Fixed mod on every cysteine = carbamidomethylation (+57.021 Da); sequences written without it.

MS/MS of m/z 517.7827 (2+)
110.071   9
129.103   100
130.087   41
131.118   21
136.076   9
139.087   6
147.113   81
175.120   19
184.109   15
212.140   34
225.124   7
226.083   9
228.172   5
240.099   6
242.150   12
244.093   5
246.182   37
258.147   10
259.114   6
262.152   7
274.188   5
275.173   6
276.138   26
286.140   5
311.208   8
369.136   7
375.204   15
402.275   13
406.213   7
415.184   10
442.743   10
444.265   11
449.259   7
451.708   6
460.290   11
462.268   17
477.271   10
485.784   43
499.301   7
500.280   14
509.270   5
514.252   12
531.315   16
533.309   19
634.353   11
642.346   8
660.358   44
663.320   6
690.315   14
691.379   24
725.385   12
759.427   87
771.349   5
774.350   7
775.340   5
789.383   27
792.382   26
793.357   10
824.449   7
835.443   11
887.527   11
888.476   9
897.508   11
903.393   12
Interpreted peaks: 147.113 y1 +K; 246.182 y2 +V; 402.275 y4 +GV; 531.315 y5 +E; 660.358 y6 +E; 759.427 y7 +V; 887.527 y8 +K; 444.265 y8++; 276.138 b2 +M[+15.9949]K; 375.204 b3 +V; 690.315 b6 +EEG; 789.383 b7 +V; 129.103 y1-H2O; 130.087 y1-NH3; 228.172 y2-H2O; 642.346 y6-H2O; 212.140 b2-CH4SO; 259.114 b2-NH3; 311.208 b3-CH4SO; 725.385 b7-CH4SO; 824.449 b8-CH4SO; 485.784 precursor-CH4SO++; 509.270 precursor-NH3++; 286.140 internal EGV; 415.184 internal VEEG
Possible sequences:
  M[+15.9949]KVEEGVVK: 0.99
Modifications: oxidation on M1
Formula: C44H79N11O15S
Monoisotopic mass: 1033.5478 Da
Precursor error: +3.0 ppm
Matched intensity: 62%
Backbone bonds with an ion: 8 of 8
Source protein: 3DE-3beta-reductase (101735876, A0A1B2G267)
Protein positions: 91-99
Probable second peptide in the scan: ENTGTASISR, 2+, precursor 518.26. Ions: 175.120 y1; 244.093 b2; 262.152 y2; 462.268 y4; 533.309 y5; 634.353 y6; 691.379 y7

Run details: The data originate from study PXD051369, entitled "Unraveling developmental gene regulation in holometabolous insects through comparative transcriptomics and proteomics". The biological source of the sample is Bombyx mori. Experimental condition: material: whole animal; time: pupa, day 3 post-pupation; stage: pupa. The protease here was trypsin. Instrument: Orbitrap Exploris 480, HCD.